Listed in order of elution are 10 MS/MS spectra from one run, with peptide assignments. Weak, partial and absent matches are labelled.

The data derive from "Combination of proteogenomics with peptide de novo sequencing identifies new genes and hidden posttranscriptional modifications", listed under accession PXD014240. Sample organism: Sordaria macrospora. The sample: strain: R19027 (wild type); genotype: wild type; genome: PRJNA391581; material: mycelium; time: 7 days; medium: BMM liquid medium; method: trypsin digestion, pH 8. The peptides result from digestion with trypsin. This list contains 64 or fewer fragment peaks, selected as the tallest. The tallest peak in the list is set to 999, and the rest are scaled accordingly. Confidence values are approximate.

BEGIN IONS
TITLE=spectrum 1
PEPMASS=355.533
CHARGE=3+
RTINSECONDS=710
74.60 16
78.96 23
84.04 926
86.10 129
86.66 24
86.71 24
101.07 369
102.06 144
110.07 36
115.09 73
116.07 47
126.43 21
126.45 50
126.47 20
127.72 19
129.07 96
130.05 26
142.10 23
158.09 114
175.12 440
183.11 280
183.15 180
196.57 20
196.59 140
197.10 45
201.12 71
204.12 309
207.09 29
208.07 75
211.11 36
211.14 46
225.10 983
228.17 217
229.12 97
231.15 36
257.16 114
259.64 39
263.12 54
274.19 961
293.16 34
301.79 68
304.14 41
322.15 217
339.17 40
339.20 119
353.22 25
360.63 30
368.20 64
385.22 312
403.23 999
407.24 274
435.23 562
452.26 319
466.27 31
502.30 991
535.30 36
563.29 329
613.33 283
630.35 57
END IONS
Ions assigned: none made
Peptide call: none found

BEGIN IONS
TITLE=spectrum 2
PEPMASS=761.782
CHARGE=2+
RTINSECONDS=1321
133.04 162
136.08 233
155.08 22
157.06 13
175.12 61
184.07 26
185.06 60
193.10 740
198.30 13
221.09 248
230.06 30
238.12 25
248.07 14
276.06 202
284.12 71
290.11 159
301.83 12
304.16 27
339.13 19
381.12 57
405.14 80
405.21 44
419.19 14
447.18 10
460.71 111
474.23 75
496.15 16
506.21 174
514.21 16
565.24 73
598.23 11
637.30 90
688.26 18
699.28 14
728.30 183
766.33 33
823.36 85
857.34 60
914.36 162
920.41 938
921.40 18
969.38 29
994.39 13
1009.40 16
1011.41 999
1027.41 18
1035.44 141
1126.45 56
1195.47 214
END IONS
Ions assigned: none made
Peptide call: unknown

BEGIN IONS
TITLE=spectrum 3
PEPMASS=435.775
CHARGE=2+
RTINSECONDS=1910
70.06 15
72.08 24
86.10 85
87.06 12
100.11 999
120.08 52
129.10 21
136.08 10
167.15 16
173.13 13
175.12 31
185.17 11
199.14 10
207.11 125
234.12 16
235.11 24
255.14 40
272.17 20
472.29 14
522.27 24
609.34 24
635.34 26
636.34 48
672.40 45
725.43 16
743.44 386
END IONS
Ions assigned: none made
Peptide call: unidentified

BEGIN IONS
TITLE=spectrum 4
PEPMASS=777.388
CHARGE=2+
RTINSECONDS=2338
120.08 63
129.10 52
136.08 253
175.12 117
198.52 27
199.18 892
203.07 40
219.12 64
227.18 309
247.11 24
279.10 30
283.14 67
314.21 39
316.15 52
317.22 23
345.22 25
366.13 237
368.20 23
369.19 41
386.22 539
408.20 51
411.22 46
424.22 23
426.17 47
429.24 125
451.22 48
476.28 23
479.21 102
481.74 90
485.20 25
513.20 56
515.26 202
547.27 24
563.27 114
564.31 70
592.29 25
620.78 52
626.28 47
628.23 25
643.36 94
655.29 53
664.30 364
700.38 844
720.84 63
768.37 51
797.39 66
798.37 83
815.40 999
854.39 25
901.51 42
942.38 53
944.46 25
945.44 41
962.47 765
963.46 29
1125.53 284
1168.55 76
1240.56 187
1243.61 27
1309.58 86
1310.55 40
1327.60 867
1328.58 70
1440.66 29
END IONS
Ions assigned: none made
Peptide call: no reliable match
Seems to contain ions of: LISDYFNGKEPNR, 2+, precursor 776.89. Ions: y1 at 175.12, b2 at 227.18, b3 at 314.21, y3 at 386.22, b4 at 429.24, y4 at 515.26, y6 at 700.38

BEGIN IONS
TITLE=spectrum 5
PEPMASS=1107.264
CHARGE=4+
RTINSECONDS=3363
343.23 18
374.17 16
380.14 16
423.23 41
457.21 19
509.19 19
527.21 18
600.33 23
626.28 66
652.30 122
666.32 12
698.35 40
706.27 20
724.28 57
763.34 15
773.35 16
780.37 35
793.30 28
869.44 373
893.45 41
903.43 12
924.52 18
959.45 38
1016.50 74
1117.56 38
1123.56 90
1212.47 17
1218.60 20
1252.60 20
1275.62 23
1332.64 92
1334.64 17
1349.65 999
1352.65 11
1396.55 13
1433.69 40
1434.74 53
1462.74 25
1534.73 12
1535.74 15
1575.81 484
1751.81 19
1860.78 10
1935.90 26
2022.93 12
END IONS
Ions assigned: none made
Peptide call: no peptide assigned

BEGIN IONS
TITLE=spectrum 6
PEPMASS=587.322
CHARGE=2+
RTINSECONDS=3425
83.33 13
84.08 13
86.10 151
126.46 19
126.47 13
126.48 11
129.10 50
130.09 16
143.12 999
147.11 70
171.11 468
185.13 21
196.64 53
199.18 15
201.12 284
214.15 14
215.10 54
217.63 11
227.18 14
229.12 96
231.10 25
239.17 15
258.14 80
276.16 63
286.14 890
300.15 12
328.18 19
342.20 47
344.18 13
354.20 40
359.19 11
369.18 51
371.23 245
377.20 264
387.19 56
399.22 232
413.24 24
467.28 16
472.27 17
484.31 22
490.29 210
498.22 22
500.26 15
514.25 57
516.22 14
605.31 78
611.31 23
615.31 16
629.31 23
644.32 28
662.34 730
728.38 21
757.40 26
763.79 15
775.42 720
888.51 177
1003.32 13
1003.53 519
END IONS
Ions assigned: none made
Peptide call: none found

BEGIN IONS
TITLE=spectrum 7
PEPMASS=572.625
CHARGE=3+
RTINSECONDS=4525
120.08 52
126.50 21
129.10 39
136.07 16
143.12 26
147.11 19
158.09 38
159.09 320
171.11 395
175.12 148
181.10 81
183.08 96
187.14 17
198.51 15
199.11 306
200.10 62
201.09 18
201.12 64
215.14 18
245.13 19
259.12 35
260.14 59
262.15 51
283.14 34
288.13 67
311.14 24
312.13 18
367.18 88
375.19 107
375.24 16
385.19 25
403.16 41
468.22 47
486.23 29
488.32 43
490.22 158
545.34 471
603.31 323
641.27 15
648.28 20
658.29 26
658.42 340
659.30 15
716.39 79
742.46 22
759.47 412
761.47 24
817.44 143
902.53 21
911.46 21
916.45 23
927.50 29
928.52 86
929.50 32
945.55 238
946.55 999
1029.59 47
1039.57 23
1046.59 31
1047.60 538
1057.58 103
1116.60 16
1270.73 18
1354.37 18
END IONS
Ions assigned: none made
Peptide call: no reliable match

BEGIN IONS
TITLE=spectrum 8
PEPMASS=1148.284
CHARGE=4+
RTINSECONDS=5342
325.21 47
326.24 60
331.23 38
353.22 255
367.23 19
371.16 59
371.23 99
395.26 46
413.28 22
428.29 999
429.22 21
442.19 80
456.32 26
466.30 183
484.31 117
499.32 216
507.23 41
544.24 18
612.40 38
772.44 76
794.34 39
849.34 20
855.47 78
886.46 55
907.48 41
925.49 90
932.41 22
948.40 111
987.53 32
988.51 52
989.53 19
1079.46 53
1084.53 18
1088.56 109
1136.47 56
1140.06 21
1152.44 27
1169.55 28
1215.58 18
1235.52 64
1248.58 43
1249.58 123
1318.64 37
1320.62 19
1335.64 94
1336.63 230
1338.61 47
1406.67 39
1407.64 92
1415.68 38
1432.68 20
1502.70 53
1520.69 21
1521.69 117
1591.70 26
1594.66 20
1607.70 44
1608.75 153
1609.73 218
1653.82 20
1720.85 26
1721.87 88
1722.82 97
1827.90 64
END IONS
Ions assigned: none made
Peptide call: no reliable match

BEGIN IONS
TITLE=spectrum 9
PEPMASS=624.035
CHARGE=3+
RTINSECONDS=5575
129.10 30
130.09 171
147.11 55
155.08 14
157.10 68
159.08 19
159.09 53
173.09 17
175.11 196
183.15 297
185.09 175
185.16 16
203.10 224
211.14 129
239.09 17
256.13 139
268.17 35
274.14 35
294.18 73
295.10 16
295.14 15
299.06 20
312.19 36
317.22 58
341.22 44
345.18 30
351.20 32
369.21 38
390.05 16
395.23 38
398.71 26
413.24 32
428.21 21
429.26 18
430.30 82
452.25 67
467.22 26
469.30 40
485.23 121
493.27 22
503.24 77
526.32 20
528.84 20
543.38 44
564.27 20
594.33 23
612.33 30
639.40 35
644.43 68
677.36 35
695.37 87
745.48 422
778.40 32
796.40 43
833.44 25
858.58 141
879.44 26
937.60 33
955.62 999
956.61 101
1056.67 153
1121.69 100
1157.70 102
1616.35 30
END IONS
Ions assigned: none made
Peptide call: none found

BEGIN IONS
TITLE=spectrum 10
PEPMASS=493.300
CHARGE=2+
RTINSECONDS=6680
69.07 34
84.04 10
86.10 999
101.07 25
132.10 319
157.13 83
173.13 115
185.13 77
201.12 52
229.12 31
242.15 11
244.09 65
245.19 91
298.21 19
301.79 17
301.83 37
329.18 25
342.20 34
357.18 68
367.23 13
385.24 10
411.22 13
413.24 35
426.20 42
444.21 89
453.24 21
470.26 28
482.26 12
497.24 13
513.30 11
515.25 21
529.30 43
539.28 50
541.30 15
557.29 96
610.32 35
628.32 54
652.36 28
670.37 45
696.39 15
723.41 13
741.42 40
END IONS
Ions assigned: none made
Peptide call: no peptide assigned